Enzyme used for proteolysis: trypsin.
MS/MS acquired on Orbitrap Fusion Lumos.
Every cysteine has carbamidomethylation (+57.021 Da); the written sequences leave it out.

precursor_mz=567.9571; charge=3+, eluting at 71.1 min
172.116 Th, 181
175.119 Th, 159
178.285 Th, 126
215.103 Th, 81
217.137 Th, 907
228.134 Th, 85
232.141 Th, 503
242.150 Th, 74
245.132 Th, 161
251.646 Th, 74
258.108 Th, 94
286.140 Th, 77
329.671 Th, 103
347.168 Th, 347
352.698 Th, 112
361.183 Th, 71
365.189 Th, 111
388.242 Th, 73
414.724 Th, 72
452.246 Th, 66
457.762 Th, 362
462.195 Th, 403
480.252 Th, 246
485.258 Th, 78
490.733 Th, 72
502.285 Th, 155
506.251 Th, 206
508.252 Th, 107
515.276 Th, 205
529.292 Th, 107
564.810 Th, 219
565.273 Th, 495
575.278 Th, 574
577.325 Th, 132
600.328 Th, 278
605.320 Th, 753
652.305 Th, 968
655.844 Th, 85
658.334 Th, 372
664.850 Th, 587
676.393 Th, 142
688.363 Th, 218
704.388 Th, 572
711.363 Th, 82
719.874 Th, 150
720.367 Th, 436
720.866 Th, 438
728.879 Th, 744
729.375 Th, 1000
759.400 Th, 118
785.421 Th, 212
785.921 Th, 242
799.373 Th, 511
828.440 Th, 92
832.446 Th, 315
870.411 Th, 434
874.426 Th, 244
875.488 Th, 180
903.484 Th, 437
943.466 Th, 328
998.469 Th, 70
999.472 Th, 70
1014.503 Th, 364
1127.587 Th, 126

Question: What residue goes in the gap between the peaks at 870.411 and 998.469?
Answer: For a gap of 128.058, the match is glutamine (Q), with residue mass 128.059.

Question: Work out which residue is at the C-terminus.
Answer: That is arginine (R).

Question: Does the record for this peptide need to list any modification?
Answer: No, none.

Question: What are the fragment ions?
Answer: 652.305 y6, 605.320 b4, 704.388 b5, 799.373 y7, 232.141 y2, 565.273 y5, 903.484 b7, 870.411 y8, 832.446 b6, 506.251 b3, 875.488 a7, 175.119 y1, 676.393 a5, 577.325 a4, 352.698 b5^2, 508.252 y4, 490.733 y9-H2O^2, 361.183 y3, 999.472 y9 isotope, 998.469 y9, 452.246 b7^2

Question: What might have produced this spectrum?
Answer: RWYVVQAFSGFEGR (99%)

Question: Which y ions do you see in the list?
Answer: y1, y2, y3, y4, y5, y6, y7, y8 and y9.

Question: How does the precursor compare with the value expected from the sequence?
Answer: Calc. m/z 567.9547, error +4.2 ppm.

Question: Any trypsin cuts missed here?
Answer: 1: after R1.